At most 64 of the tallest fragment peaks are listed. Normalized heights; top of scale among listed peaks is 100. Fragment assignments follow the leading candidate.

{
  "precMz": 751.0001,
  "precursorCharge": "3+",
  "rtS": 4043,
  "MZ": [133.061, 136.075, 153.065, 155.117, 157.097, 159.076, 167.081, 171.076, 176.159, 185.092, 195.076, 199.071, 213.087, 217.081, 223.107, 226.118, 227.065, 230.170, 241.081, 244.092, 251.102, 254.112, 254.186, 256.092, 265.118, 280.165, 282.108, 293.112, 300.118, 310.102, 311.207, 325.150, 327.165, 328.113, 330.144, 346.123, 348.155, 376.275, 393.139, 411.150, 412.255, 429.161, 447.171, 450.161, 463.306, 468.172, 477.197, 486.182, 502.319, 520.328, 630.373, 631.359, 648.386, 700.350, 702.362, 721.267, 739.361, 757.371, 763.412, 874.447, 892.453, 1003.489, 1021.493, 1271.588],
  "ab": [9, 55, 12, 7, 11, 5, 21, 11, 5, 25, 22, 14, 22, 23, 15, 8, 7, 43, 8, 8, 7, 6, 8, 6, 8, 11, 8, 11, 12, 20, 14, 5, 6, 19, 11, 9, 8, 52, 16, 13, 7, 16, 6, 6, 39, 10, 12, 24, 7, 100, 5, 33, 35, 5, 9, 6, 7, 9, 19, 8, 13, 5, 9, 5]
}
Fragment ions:
136.075: imm Y
157.097: internal GV
159.076: internal TG
167.081: internal PS-18
185.092: internal PS
199.071: internal TD-18
213.087: b2-18
217.081: internal TD
223.107: internal SY-28
230.170: whole tag
244.092: internal DQ
251.102: internal SY
265.118: internal YE-28
293.112: internal YE
328.113: b3-18
330.144: internal PSY-18
346.123: b3
348.155: internal PSY
376.275: y1
429.161: b4-18
447.171: b4
463.306: y2
477.197: internal PSYE
486.182: b5-18
502.319: y3-18
520.328: y3
630.373: y4-18
631.359: y4-17
648.386: y4
721.267: internal PSYEED
763.412: y5
874.447: y6-18
892.453: y6
1003.489: y7-18
1021.493: y7
1271.588: y9
ID: (+42.01)-STDTGVS(+79.97)LPSYEEDQGSK(+229.16), 0.80; else (+42.01)-STDTGVSLPS(+79.97)YEEDQGSK(+229.16), 0.10
These differ only in where the modification sits.
Observed mass: 2249.978 Da

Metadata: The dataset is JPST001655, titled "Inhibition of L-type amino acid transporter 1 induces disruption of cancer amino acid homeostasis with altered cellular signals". The sample analysed here came from Homo sapiens. Experimental condition: material: biliary tract cancer cells; strain: KKU-100; time: 30 min; extract: Fe(III)-IMAC phosphopeptide enrichment. Proteins were proteolysed with trypsin. The measurements were made on Q Exactive.